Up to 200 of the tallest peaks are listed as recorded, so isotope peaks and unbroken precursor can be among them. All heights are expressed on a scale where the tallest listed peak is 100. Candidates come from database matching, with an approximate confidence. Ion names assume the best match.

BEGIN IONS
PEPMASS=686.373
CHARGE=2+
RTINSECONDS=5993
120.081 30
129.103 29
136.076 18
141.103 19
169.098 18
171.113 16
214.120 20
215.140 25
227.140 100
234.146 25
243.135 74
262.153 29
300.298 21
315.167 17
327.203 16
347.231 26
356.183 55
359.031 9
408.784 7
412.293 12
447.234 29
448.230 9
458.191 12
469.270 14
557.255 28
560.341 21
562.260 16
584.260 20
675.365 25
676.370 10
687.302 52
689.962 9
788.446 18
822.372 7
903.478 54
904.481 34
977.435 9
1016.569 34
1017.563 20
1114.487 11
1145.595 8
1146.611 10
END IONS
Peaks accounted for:
  234.146 y2 +SK
  347.231 y3 +I
  560.341 y5 +NV
  675.365 y6 +D
  788.446 y7 +I
  903.478 y8 +D
  1016.569 y9 +I
  1145.595 y10 +E
  227.140 b2 +[+42.0106]-AL
  356.183 b3 +E
  469.270 b4 +I
  129.103 y1-H2O
  214.120 NV internal
  215.140 LE-CO internal
  243.135 LE internal
  327.203 NVI internal
  458.191 DIDN internal
  676.370 y6+i
  904.481 y8+i
ID: [+42.0106]-ALEIDIDNVISK
Assignment confidence: confident
Could also be: -
Modified residues: acetylation on the N-terminus
Chemical formula: C60H102N14O22
Theoretical neutral mass: 1370.7293 Da
Share of listed intensity explained: 59%
Backbone bonds with an ion: 8 of 11
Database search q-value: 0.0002
Observed mass: 1370.731 Da
Order not shown by the fragments: A1-L2, N8-V9, S11-K12

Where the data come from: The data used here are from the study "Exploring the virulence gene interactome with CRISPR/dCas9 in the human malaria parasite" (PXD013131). Sampled organism(s): Plasmodium falciparum 3D7. Recorded for this sample: strain: 3D7. Protease used: trypsin. Peptides were fragmented with HCD and the spectra were recorded on Q Exactive HF-X.